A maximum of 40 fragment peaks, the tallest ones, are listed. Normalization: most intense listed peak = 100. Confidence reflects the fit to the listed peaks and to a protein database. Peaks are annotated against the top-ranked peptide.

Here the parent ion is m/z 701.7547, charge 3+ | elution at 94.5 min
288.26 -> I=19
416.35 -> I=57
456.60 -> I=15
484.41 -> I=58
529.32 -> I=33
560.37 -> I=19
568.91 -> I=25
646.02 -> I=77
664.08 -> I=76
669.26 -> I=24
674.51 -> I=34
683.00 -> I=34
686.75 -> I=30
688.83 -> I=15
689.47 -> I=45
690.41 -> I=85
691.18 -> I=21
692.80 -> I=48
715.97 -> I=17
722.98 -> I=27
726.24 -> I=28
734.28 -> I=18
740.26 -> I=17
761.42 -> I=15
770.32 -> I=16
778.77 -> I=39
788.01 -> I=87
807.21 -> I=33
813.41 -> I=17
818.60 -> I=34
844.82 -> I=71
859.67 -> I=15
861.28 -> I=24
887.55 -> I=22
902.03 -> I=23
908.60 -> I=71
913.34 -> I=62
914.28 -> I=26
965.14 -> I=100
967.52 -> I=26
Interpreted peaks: 288.26 [y2 +LR]; 416.35 [y3 +Q]; 529.32 [y4 +L]; 813.41 [y7 +GNL]; 568.91 [y10++ +PLL]; 683.00 [y19+++]; 967.52 [b10]; 484.41 [b10++]; 646.02 [b13++ +PLL]; 788.01 [b16++ +GNL]; 844.82 [b17++ +L]; 965.14 [b19++ +QL]; 908.60 [b18++ or y8-H2O]
Candidate: GHLPPGPTPLPLLGNLLQLR [very likely, 90%]
Theoretical neutral mass: 2102.2364 Da; Mass error: +2.8 ppm; Explained intensity: 45%; Backbone bonds with an ion: 7 of 19; Organism: Homo sapiens; Precursor neutral mass: 2102.242 Da

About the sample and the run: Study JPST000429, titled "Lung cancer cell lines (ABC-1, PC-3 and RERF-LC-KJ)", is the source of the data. The specimen is from Homo sapiens. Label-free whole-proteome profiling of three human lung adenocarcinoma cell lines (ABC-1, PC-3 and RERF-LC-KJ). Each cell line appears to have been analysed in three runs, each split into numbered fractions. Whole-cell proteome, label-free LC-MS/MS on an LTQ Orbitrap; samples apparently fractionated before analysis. Recorded for this sample: strain: PC-3; material: cells; health: lung adenocarcinoma. The protein sample was treated with trypsin for digestion. The fragmentation method was CID, and the measurements were made on LTQ Orbitrap. Expect fragment mass errors of up to 0.5 m/z.